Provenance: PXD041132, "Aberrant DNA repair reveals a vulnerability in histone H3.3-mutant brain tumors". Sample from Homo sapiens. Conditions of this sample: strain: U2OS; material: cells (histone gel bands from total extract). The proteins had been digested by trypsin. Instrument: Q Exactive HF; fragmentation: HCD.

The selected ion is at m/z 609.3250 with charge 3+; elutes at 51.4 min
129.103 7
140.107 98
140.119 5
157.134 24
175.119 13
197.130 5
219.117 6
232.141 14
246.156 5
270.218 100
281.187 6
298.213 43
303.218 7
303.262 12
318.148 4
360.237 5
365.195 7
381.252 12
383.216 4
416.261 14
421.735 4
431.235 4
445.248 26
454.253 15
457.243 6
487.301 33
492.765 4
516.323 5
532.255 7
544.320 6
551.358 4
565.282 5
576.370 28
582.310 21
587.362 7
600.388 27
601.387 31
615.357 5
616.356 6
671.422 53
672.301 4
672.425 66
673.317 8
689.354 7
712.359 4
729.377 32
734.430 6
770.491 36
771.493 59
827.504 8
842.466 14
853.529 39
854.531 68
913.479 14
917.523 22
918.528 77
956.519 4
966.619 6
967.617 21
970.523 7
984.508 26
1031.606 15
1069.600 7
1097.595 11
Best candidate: ASLRDEK[Propionyl]GALFQAHAR (strong)
Mods: propionylation on K7
Theoretical neutral mass: 1824.9595 Da
Precursor error: -3.5 ppm
Cleavages seen: 9 of 15
Observed mass: 1824.953 Da
Fragment assignments: 175.12 -> y1+, 219.12 -> y4-NH3++, 246.16 -> y2+, 365.20 -> y6++, 383.22 -> y3+, 421.74 -> y7++, 454.25 -> y4+, 457.24 -> b8++, 492.77 -> b9++, 565.28 -> y5-NH3+, 582.31 -> y5+, 712.36 -> y6-NH3+, 729.38 -> y6+, 842.47 -> y7+, 913.48 -> b8+, 956.52 -> a9+, 970.52 -> y9+, 984.51 -> b9+, 1069.60 -> a10+, 1097.60 -> b10+